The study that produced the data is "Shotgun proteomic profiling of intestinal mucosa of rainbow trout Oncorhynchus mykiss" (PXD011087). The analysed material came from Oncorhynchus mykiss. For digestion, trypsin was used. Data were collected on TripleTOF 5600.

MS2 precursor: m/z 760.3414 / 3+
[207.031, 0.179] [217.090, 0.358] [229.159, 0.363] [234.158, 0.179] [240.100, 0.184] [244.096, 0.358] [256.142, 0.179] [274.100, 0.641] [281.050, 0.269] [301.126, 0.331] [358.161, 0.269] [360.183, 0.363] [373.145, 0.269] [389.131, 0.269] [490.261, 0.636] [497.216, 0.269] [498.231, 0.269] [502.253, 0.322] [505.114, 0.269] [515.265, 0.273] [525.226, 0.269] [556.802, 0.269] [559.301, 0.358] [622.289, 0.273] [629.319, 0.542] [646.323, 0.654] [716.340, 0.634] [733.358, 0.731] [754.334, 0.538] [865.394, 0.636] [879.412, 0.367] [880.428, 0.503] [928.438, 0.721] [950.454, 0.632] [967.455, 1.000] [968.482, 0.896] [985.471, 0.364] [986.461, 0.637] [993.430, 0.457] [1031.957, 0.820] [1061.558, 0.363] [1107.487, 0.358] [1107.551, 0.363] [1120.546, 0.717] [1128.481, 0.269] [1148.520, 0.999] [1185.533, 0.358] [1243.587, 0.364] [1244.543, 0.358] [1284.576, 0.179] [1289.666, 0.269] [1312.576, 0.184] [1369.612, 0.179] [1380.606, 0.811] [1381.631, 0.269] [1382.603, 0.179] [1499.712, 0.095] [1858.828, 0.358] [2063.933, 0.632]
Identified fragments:
b3	274.100
y5	490.261
y9^2	497.216
y11^2	622.289
precursor-18^3	754.334
y15^2	865.394
y9	993.430
y18^2	1031.957
y11	1243.587
y12	1380.606
y16	1858.828
Peptide: SEGFEVSYHHLDIC[Carbamidomethyl]DQGSAK (confidence 90%)
Modifications: carbamidomethylation on C14
Formula: C97H143N27O35S
Monoisotopic mass: 2277.9961 Da
Precursor mass error: +2.8 ppm
Cleavages seen: 8 of 19
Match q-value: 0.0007
Neutral mass: 2278.002 Da
Further peaks fit a co-eluting peptide: RGWTQSPDGYYSFSSQQQR, charge 3, m/z 760.01; its peaks: y5 646.323, b6 716.340, y6 733.358, y7 880.428, y8 967.455